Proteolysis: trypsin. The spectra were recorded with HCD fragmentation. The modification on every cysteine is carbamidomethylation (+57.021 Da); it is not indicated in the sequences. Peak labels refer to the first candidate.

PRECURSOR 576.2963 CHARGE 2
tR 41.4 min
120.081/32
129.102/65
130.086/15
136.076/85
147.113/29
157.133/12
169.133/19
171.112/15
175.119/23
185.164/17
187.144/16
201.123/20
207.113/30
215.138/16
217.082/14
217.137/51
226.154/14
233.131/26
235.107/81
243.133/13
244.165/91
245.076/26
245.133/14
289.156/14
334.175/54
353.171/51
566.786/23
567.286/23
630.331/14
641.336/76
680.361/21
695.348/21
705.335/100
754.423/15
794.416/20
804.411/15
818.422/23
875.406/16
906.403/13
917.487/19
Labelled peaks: 136.076 (imm(Y)), 175.119 (y1), 207.113 (a2), 235.107 (b2), 334.175 (b3), 353.171 (y6^2+), 567.286 (precursor-H2O^2+), 641.336 (y6-CH4SO), 705.335 (y6), 754.423 (y7-CH4SO), 818.422 (y7), 917.487 (y8)
Best candidate: YAVLPM(ox)AQSR (probable)
Calculated mass: 1150.5805 Da; Explained intensity: 47%; Bonds covered: 4 of 9; Observed mass: 1150.578 Da